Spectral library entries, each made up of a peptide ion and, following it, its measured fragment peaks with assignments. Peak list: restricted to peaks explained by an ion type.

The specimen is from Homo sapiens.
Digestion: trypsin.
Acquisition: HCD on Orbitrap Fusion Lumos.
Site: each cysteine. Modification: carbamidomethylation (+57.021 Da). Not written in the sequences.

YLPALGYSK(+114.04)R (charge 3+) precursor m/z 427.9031
<pre>
136.075 ... 100 imm(Y)
158.091 ... 3 y1-17
175.119 ... 31 y1
244.132 ... 5 y3-17^2
249.160 ... 62 a2
277.155 ... 10 b2
282.180 ... 11 int. LPA
339.202 ... 11 int. PALG
417.254 ... 9 y2
503.279 ... 10 y8^2
504.290 ... 23 y3
667.352 ... 18 y4
724.375 ... 67 y5
837.458 ... 57 y6
908.496 ... 40 y7
</pre>
Estimated confidence: near certain, 99%

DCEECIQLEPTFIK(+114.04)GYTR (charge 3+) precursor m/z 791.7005
<pre>
242.150 ... 11 int. IQ
276.065 ... 20 b2
290.079 ... 6 int. CE
346.179 ... 6 int. PTF
419.121 ... 7 int. CEE
496.253 ... 18 y4
598.826 ... 26 y9^2
599.323 ... 30 y9^2+i
694.177 ... 8 b5
738.393 ... 17 y5
851.475 ... 15 y6
998.545 ... 14 y7
1099.584 ... 7 y8
1196.642 ... 100 y9
1325.693 ... 25 y10
1438.762 ... 11 y11
</pre>
Estimated confidence: near certain, 99%

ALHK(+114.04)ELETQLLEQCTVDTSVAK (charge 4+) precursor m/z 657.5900
<pre>
218.149 ... 12 y2
243.135 ... 9 int. EL
317.217 ... 10 y3
403.726 ... 9 b6^2
468.260 ... 8 b7^2
505.298 ... 28 y5
573.790 ... 8 b9-18^2
574.295 ... 12 b9-17^2
582.806 ... 39 b9^2
620.327 ... 100 y6
630.336 ... 14 b10-18^2
630.835 ... 20 b10-17^2
639.347 ... 56 b10^2
687.380 ... 15 b11-17^2
695.890 ... 30 b11^2
719.395 ... 70 y7
751.405 ... 14 b12-18^2
760.415 ... 23 b12^2
815.940 ... 15 b13-17^2
820.441 ... 48 y8
824.445 ... 12 b13^2
935.497 ... 21 b7
980.476 ... 30 y9
1164.614 ... 13 b9
1277.683 ... 15 b10
</pre>
Estimated confidence: near certain, 99%

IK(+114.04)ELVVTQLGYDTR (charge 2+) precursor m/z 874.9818
<pre>
276.166 ... 40 y2
485.274 ... 34 b3
611.279 ... 21 y5
697.428 ... 17 b5
953.473 ... 80 y8
1052.534 ... 83 y9
1151.617 ... 58 y10
1264.684 ... 67 y11
1393.737 ... 100 y12
</pre>
Estimated confidence: near certain, 99%

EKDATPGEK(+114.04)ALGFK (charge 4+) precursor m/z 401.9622
<pre>
147.113 ... 93 y1
240.135 ... 45 b2-18
241.122 ... 26 b2-17
258.144 ... 41 b2
294.181 ... 22 y2
351.203 ... 100 y3
355.163 ... 42 b3-18
444.210 ... 32 b4
447.260 ... 44 y4-17
464.288 ... 55 y4
530.795 ... 95 y9^2
963.515 ... 29 y8
</pre>
Estimated confidence: near certain, 99%